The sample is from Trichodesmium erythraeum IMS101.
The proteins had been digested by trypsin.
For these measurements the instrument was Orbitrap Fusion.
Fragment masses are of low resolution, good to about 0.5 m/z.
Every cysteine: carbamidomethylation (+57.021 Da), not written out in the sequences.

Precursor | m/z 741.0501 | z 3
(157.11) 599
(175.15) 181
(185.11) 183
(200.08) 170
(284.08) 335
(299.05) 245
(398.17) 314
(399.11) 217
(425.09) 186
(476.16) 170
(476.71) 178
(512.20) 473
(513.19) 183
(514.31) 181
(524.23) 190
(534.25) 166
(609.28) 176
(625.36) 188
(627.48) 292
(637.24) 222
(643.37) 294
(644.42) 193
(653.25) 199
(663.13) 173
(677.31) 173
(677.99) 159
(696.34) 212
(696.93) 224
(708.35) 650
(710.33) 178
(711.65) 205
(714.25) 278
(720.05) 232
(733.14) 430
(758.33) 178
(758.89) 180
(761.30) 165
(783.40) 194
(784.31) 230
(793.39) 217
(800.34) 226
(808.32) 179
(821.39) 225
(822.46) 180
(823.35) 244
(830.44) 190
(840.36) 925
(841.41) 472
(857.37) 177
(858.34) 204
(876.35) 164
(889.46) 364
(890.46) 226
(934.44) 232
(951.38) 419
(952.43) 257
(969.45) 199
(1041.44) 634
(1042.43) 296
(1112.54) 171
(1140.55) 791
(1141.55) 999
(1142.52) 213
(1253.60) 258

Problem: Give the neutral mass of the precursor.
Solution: The calculation (m/z − 1.00728) × 3 returns 2220.128 Da.

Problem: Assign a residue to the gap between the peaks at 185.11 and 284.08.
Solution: They sit 98.97 apart, and that matches valine (V) (residue mass 99.07).

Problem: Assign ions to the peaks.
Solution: y4 at 398.17; y5 +N at 512.20; y6 +I at 625.36; y7 +A at 696.34; y8 +S at 783.40; y9 +G at 840.36; y19²⁺ at 969.45; b2 +AI at 185.11; b3 +V at 284.08; b7 at 708.35; b8 +I at 821.39; b10 +YG at 1041.44; b11 +V at 1140.55; b12 +I at 1253.60; b12²⁺ at 627.48; b14²⁺ +QG at 720.05; y9-NH3 at 823.35; y10-NH3 at 951.38; a2 at 157.11; a8 at 793.39; b4²⁺ or y4²⁺ at 200.08; y5+i at 513.19; y9+i at 841.41; y10-NH3+i at 952.43; b10+i at 1042.43

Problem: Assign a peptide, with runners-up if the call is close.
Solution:
#1 AIVDGDHIYGVIQGSAINHGGK (very strong)

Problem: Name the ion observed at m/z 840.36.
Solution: Assignment for m/z 840.36: y9, i.e. the last 9 residues (GSAINHGGK), charge 1+.

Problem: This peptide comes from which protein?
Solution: Beta-ketoacyl synthase (Tery_3819, Q10Y11), residues 256 to 277.

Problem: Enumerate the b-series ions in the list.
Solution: b2, b3, b7, b8, b10, b11, b12 and b14.

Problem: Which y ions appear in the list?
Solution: y4, y5, y6, y7, y8, y9 and y19.